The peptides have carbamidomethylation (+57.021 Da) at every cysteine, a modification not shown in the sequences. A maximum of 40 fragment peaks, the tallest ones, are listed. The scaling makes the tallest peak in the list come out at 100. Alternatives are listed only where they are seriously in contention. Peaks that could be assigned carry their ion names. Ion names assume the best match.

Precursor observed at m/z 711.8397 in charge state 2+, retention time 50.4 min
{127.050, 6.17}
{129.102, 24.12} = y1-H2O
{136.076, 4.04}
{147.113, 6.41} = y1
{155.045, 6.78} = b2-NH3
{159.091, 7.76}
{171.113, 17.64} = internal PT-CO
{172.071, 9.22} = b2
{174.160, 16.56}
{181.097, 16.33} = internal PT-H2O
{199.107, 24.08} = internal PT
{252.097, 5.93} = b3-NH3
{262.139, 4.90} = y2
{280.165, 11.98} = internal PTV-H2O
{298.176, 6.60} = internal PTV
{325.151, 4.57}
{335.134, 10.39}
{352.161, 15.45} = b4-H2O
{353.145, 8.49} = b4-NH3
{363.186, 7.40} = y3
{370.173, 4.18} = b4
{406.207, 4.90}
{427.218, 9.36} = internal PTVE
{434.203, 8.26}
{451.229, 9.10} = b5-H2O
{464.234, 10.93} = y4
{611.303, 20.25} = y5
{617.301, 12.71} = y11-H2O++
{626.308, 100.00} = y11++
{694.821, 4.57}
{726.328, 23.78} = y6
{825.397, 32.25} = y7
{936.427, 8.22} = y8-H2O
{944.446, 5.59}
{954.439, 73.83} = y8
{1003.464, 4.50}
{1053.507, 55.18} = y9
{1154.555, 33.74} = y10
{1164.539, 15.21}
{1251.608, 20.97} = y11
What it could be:
#1 GNPTVEVDFTTDK (99%)
Formula: C61H95N15O24; Theoretical neutral mass: 1421.6674 Da; From protein: Enolase 1 (ENO1, P30575); Protein's organism: Candida albicans; Neutral mass: 1421.665 Da; Order not fixed by the main ion series: G1-N2

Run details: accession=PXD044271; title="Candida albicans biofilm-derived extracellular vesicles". The analysed material came from Candida albicans. Proteomic identification of proteins carried by extracellular vesicles isolated from 48-h biofilms of Candida albicans, used to study the vesicles' roles in caspofungin tolerance, biofilm detachment and proteolytic activity. The deposited run covers vesicles from strain SC5314. Digestion: trypsin. Data acquired on Q Exactive HF.